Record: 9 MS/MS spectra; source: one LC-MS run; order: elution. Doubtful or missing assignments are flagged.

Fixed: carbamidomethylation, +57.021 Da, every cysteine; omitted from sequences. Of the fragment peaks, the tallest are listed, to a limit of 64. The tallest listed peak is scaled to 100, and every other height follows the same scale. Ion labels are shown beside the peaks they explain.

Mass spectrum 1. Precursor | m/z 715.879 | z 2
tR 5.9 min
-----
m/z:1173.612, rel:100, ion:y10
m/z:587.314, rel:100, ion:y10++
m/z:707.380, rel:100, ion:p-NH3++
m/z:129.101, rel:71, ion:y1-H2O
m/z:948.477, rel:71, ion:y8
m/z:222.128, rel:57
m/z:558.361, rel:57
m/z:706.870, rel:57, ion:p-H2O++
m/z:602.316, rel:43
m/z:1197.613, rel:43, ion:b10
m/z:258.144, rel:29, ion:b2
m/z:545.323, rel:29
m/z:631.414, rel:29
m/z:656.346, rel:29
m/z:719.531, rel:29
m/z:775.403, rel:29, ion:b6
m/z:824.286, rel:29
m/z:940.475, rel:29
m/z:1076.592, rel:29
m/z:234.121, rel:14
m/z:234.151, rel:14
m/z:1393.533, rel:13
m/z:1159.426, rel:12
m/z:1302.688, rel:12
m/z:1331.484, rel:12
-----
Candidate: EKPKYEPPVESK, favoured, 75%

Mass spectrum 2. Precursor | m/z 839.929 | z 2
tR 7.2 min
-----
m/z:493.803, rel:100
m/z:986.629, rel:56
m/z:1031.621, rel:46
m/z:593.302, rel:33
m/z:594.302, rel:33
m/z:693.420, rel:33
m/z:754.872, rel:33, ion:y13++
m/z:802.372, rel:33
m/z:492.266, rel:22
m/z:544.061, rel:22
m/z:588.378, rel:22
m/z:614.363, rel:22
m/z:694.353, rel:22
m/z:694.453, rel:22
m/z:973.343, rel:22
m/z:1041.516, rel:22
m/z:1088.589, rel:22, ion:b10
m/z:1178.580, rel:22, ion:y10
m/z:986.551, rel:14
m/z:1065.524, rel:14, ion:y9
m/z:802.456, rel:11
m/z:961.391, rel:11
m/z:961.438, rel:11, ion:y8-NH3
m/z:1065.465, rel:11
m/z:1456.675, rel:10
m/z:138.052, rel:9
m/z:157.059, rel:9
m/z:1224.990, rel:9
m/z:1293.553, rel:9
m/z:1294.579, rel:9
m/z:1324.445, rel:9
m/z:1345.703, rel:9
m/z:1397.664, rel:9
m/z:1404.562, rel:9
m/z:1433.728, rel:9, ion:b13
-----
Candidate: AVSKDLSHHLSEEAR, favoured, 80%

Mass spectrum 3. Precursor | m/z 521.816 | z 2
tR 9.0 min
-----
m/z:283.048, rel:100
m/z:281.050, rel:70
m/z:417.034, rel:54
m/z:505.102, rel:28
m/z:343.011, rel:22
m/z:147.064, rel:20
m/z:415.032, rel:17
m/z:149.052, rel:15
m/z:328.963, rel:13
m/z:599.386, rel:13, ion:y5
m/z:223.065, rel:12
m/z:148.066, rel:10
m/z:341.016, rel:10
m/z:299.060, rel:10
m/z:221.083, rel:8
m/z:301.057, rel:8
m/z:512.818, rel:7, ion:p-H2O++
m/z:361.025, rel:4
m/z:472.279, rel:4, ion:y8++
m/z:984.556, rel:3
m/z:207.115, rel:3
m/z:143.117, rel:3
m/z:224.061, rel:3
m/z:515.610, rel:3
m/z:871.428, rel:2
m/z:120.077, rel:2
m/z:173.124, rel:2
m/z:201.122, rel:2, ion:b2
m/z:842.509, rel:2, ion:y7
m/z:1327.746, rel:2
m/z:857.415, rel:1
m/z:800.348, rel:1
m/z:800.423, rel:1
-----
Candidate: VTDKPTLIR, favoured, 70%

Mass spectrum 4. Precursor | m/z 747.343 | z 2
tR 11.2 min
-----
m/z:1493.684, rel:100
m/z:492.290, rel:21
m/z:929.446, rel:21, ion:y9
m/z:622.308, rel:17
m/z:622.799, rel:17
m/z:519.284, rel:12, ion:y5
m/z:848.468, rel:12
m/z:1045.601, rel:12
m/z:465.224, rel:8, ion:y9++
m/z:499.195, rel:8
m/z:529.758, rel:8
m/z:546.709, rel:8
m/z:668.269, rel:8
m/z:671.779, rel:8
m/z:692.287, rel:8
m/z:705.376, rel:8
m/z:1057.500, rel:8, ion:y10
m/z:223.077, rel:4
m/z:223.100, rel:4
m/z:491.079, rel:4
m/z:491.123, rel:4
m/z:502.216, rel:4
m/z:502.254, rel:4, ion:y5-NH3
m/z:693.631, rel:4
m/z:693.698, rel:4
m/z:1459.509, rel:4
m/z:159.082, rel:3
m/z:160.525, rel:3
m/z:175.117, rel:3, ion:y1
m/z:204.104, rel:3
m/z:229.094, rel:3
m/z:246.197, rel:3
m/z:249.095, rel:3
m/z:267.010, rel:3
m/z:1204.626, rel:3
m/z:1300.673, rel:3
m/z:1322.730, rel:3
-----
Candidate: SYWQHSGEGISSR, favoured, 75%

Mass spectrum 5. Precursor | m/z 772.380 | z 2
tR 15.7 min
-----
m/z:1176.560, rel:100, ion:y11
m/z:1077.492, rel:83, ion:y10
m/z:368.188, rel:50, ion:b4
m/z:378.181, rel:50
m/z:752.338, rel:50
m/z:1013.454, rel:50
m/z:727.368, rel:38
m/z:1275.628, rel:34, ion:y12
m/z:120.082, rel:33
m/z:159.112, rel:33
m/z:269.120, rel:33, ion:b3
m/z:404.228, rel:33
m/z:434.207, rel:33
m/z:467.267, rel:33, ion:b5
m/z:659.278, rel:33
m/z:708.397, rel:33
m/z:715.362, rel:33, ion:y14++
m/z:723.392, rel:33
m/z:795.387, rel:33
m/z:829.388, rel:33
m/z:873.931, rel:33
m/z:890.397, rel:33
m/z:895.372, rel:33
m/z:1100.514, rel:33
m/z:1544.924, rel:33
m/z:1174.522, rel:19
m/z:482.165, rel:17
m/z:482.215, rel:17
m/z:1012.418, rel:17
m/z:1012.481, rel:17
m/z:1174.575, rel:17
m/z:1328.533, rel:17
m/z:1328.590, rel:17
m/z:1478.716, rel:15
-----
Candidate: NPGVVGGMNEAEIEK, uncertain, 50%

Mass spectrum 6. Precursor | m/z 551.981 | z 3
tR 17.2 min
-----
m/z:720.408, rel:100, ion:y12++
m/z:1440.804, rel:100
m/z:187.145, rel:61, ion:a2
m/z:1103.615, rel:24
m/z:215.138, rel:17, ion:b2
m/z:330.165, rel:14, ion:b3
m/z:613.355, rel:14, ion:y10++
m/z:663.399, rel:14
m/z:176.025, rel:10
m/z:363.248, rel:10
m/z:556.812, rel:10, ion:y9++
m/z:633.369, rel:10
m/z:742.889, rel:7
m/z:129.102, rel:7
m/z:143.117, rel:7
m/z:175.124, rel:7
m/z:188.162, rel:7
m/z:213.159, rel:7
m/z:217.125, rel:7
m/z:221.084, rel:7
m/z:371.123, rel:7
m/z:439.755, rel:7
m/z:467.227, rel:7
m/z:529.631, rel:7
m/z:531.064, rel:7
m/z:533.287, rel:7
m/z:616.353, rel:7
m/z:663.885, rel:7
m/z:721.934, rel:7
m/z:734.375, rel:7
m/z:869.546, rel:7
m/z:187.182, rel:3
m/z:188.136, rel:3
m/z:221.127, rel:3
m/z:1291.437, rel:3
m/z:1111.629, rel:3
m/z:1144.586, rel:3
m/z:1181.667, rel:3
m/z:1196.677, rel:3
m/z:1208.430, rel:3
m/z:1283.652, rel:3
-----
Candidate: TIDVISEPVRQQIR, probable, 90%

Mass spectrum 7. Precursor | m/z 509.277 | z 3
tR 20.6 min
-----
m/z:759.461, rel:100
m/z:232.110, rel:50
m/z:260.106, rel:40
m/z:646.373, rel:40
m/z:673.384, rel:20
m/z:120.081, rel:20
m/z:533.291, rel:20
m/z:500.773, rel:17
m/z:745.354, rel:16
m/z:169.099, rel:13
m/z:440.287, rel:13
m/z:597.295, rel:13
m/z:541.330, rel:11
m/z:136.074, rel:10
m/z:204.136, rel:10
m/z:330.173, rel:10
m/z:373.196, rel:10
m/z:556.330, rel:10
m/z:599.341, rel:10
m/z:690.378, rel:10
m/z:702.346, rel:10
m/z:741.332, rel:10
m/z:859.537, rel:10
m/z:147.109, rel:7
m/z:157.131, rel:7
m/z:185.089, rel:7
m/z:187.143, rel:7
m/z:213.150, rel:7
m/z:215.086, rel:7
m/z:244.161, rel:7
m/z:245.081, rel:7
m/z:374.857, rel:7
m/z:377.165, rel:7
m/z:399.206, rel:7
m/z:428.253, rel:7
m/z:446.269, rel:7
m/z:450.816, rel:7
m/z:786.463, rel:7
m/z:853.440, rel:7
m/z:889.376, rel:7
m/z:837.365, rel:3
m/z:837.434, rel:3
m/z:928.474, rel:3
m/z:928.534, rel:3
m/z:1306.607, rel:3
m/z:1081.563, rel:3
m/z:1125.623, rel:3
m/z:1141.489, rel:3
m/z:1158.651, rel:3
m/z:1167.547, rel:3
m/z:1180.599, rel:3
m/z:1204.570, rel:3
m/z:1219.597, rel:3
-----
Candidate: not identified

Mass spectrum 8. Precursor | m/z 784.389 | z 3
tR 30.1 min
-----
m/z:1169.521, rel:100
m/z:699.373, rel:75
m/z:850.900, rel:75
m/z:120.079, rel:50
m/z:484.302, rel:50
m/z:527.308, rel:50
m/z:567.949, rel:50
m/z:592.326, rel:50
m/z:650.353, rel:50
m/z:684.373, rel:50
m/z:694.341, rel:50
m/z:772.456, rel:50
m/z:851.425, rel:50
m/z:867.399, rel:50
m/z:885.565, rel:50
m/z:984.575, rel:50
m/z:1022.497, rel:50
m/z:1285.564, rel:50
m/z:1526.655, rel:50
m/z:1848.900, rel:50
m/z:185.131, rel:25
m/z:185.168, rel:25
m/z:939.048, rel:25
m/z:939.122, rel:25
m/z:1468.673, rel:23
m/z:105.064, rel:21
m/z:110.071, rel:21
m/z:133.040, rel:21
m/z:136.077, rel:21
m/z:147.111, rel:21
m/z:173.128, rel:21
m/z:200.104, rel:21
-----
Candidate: no reliable match

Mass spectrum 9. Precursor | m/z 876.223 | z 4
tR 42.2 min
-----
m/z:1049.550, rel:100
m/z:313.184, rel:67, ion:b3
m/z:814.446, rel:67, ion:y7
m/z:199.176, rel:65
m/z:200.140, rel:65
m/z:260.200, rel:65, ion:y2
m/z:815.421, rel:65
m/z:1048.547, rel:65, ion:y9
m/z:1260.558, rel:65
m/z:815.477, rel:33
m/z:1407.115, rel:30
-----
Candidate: NVVSSVSDVKEATKLAELAVALQTSFDNPLDIK, uncertain, 50%

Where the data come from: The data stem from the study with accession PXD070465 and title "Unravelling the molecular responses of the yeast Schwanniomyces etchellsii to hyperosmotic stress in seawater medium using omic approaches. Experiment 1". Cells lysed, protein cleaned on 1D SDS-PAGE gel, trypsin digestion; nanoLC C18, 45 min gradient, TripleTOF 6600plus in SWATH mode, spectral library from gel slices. Sample conditions: organism: Schwanniomyces etchellsii; strain: CECT 11406; material: yeast cells. The proteins were cleaved with trypsin. Instrument of acquisition: TripleTOF 6600+.